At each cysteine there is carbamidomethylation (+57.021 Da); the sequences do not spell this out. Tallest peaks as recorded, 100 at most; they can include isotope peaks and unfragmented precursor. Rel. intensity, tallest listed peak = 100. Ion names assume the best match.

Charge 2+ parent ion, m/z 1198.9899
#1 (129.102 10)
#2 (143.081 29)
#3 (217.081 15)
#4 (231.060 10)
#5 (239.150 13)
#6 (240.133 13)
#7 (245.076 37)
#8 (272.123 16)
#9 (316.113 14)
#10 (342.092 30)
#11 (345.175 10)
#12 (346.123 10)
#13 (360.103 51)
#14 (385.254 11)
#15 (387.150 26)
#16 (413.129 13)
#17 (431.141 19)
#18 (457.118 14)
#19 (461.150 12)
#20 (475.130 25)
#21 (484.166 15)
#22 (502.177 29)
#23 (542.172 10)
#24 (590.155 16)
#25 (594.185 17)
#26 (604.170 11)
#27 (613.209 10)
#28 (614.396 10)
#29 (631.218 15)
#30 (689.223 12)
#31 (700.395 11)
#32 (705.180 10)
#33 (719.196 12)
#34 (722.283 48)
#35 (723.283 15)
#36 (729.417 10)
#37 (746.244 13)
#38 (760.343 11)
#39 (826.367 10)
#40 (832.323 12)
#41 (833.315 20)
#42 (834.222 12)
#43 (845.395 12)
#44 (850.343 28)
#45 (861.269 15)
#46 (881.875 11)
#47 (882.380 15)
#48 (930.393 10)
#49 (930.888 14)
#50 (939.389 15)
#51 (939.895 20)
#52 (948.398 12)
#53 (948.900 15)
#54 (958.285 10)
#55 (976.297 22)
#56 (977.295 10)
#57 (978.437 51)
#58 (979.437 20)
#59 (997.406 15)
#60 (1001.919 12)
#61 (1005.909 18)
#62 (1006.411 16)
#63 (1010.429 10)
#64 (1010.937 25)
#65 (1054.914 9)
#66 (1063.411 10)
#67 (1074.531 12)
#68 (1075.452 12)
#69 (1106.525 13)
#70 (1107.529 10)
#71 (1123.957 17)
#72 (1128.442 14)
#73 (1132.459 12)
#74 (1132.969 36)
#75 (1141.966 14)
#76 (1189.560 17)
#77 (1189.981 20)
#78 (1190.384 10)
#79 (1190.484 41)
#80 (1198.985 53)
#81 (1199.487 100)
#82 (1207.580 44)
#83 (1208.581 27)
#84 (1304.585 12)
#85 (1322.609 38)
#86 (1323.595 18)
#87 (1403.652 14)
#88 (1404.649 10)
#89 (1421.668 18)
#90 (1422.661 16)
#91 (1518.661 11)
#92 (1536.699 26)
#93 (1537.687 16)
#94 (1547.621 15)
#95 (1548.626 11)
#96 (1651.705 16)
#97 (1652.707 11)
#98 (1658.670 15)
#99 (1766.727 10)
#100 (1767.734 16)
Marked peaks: {"143.08": "b(2)", "217.08": "int. DT", "231.06": "y(2)-H2O", "245.08": "int. ED", "272.12": "b(3)", "316.11": "int. AED", "345.18": "int. DTK", "346.12": "int. TDE", "360.10": "y(3)-H2O", "385.25": "int. KKQ", "387.15": "b(4)", "431.14": "int. AEDD", "461.15": "int. TDED", "475.13": "y(4)-H2O", "484.17": "b(5)-H2O", "502.18": "b(5)", "594.19": "y(5)", "613.21": "b(6)-H2O", "631.22": "b(6)", "722.28": "y(6)", "723.28": "y(6) 13C", "746.24": "b(7)", "760.34": "y(13)-NH3++", "826.37": "y(14)++", "832.32": "y(7)-H2O", "833.32": "y(7)-NH3", "850.34": "y(7)", "861.27": "b(8)", "939.39": "y(16)-H2O++", "939.90": "y(16)-NH3++", "948.40": "y(16)++", "948.90": "y(16)++ 13C", "958.29": "b(9)-H2O", "976.30": "b(9)", "977.30": "b(9) 13C", "978.44": "y(8)", "979.44": "y(8) 13C", "997.41": "y(17)-NH3++", "1001.92": "b(18)-NH3++", "1005.91": "y(17)++", "1006.41": "y(17)++ 13C", "1010.43": "b(18)++", "1054.91": "y(18)-NH3++", "1063.41": "y(18)++", "1106.53": "y(9)", "1107.53": "y(9) 13C", "1123.96": "b(20)-NH3++", "1132.46": "b(20)++", "1189.56": "y(10)-H2O", "1189.98": "parent-H2O++", "1190.38": "b(11)", "1190.48": "parent-NH3++", "1198.99": "parent++", "1199.49": "parent++ 13C", "1207.58": "y(10)", "1208.58": "y(10) 13C", "1304.59": "y(11)-H2O", "1322.61": "y(11)", "1403.65": "y(12)-H2O", "1404.65": "y(12)-H2O 13C", "1421.67": "y(12)", "1422.66": "y(12) 13C", "1518.66": "y(13)-H2O", "1536.70": "y(13)", "1547.62": "b(14)", "1548.63": "b(14) 13C", "1651.71": "y(14)", "1652.71": "y(14) 13C", "1658.67": "b(15)-NH3", "1766.73": "y(15)", "1767.73": "y(15) 13C"}
Rank 1: AAEDDEDDDVDTKKQKTDEDD [0.99]
Modified residues: none; Molecular formula: C93H145N25O49; Monoisotopic mass: 2395.9623 Da; Bond coverage: 17 of 20; Order not shown by the fragments: T17-D18, E19-D20

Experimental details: Sample source (organism): Homo sapiens. Acquired with HCD fragmentation.